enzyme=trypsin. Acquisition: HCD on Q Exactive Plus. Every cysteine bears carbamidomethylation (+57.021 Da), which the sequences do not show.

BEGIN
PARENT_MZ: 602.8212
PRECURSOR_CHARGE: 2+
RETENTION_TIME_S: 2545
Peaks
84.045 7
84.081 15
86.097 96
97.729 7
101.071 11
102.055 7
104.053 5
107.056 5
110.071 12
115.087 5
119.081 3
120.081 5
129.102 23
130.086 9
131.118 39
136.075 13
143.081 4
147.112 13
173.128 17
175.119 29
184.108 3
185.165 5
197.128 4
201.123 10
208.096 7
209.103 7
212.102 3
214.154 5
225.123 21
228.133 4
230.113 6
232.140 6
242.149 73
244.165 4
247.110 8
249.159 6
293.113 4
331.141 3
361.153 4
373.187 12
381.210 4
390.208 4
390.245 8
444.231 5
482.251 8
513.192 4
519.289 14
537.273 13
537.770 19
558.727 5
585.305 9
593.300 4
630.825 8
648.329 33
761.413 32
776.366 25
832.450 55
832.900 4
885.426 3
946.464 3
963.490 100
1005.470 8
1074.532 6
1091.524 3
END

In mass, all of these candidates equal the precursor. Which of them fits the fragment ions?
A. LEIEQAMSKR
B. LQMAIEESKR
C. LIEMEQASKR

It is B, LQMAIEESKR.

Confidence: high, 99%
Marked peaks:
Imm-E-H2O 84.045
Imm-K-NH3 84.081
Imm-L/I 86.097
Imm-Q 101.071
Imm-E 102.055
Imm-M 104.053
y1+ 175.119
a2+ 214.154
b2-NH3+ 225.123
b2+ 242.149
internal QMA 331.141
b3+ 373.187
y6++ 381.210
y3+ 390.245
b4+ 444.231
y8++ 482.251
y4+ 519.289
y9-H2O++ 537.273
y9-NH3++ 537.770
y5+ 648.329
y6+ 761.413
y7+ 832.450
y8-NH3+ 946.464
y8+ 963.490
y9-NH3+ 1074.532